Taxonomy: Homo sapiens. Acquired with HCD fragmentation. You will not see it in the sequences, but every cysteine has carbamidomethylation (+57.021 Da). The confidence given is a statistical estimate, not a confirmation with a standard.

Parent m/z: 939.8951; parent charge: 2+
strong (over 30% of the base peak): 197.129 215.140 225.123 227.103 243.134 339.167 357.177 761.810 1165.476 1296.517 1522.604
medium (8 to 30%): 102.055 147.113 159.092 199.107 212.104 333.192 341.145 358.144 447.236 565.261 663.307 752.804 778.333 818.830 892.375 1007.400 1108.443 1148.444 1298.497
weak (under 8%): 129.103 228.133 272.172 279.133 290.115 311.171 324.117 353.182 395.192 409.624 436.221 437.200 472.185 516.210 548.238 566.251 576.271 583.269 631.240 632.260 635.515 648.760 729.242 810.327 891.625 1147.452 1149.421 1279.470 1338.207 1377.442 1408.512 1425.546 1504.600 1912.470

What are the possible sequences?
ELNPEMGTDNDSENWK, near certain

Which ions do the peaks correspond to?
| m/z | ion |
|---|---|
| 102.055 | a1 |
| 129.103 | y1-H2O |
| 147.113 | y1 |
| 159.092 | immonium W |
| 199.107 | int PE-CO |
| 212.104 | int NP |
| 215.140 | a2 |
| 225.123 | b2-H2O |
| 227.103 | int PE |
| 228.133 | int LN |
| 243.134 | b2 |
| 290.115 | int MGT |
| 333.192 | y2 |
| 339.167 | b3-H2O |
| 341.145 | int NPE |
| 357.177 | b3 |
| 358.144 | int PEM |
| 436.221 | b4-H2O |
| 437.200 | b4-NH3 |
| 447.236 | y3 |
| 472.185 | int NPEM |
| 516.210 | int PEMGT |
| 565.261 | b5-H2O |
| 566.251 | b5-NH3 |
| 576.271 | y4 |
| 583.269 | b5 |
| 631.240 | int PEMGTD |
| 648.760 | y11²⁺ |
| 663.307 | y5 |
| 752.804 | y13-H2O²⁺ |
| 761.810 | y13²⁺ |
| 778.333 | y6 |
| 810.327 | y14-NH3²⁺ |
| 818.830 | y14²⁺ |
| 892.375 | y7 |
| 1007.400 | y8 |
| 1108.443 | y9 |
| 1147.452 | y10-H2O |
| 1148.444 | y10-NH3 |
| 1165.476 | y10 |
| 1279.470 | y11-NH3 |
| 1296.517 | y11 |
| 1408.512 | y12-NH3 |
| 1425.546 | y12 |
| 1504.600 | y13-H2O |
| 1522.604 | y13 |

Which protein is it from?
L-lactate dehydrogenase B chain (LDHB, P07195), residues 214 to 229.

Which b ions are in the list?
b2, b3 and b5.

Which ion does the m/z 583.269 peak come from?
The signal at m/z 583.269 corresponds to b5, namely the first 5 residues (ELNPE), charge 1+.